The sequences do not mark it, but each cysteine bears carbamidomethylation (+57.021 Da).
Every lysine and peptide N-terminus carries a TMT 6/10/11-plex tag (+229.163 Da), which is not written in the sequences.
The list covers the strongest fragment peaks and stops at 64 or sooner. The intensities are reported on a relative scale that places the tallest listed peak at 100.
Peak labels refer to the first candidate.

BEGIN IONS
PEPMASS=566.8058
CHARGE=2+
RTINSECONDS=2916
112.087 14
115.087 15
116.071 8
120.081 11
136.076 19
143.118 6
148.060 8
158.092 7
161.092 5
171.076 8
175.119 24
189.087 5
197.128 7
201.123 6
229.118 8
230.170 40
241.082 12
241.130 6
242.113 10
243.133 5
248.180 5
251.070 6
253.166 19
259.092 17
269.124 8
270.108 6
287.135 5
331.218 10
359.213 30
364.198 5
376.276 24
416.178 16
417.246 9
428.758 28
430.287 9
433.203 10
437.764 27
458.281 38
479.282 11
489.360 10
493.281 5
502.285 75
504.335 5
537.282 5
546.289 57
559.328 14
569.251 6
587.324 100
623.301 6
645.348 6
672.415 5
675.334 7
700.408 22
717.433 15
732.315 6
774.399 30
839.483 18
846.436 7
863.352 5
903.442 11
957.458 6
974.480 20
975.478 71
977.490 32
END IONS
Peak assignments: 148.060 y1 +E; 433.203 y3 +RE; 546.289 y4 +I; 675.334 y5 +E; 774.399 y6 +V; 359.213 b1 +E; 458.281 b2 +V; 587.324 b3 +E; 700.408 b4 +I; 428.758 b5(2+) +R; 493.281 b6(2+) +E; 259.092 y2-H2O; 416.178 y3-NH3; 839.483 b5-NH3; 331.218 a1; 430.287 a2; 559.328 a3; 672.415 a4; 112.087 immonium R-NH3; 230.170 intact tag
Leading candidate: EVEIREE (very high)
Formula: C45[13C]4H82N11[15N]O18
Calculated monoisotopic mass: 1131.5975 Da
Mass error: -0.4 ppm
Backbone bonds with an ion: 6 of 6
From protein: Mannosyl-oligosaccharide 1,2-alpha-mannosidase IA (MAN1A1, P33908)
Neutral mass: 1131.597 Da
Order taken from the database: none

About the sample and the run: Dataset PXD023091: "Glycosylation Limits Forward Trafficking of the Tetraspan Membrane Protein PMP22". Biological source: Homo sapiens. HEK293 cells transfected with myc-PMP22 variants; anti-myc co-IP from CHAPS lysates, chloroform/methanol precipitation, trypsin digestion, TMT 6-plex labelling; MudPIT LC-MS/MS on Q Exactive HF or Exploris 480, DDA HCD. Recorded for this sample: strain: HEK293; material: cell lysate; treatment: anti-myc co-immunoprecipitation (PMP22 bait); extract: anti-myc immunoprecipitate; method: TMT 6-plex, MudPIT LC-MS/MS. Protein digestion was performed with trypsin. The experiment used HCD for fragmentation.